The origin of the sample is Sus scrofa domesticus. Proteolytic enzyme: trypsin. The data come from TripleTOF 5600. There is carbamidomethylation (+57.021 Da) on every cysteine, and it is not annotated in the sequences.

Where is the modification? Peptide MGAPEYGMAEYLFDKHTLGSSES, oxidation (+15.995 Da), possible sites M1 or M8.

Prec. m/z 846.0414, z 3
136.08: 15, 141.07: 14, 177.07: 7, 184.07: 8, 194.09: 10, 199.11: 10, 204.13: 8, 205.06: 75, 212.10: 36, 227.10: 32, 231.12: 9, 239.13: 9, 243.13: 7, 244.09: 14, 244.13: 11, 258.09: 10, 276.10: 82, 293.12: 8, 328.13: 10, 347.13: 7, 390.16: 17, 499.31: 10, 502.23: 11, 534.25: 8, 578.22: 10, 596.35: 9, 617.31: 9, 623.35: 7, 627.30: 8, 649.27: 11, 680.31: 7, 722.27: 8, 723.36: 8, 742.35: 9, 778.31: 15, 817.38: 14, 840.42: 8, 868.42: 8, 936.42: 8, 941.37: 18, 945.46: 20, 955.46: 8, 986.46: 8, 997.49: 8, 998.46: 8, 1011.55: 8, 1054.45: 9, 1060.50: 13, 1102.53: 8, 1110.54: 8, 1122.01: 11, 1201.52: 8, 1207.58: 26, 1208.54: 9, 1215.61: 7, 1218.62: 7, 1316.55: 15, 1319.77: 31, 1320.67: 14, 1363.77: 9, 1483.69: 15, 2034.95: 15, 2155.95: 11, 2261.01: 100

M1 is the site: M[Oxidation]GAPEYGMAEYLFDKHTLGSSES. b2 at 205.06, b3 at 276.10 and y20 at 2261.01 can be explained by M1 but not by M8.

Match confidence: 99%
Labelled peaks: 680.31 -> y7 | 817.38 -> y8 | 945.46 -> y9 | 1060.50 -> y10 | 1207.58 -> y11 | 1320.67 -> y12 | 1483.69 -> y13 | 742.35 -> y13++ | 936.42 -> y17++ | 2034.95 -> y18 | 2261.01 -> y20 | 205.06 -> b2 | 276.10 -> b3 | 722.27 -> b7 | 1122.01 -> y20-H2O++ | 141.07 -> b2-CH4SO | 212.10 -> b3-CH4SO | 258.09 -> b3-H2O | 177.07 -> a2 | 199.11 -> int(PE-CO) | 227.10 -> int(PE) | 244.13 -> int(DK) | 136.08 -> immonium Y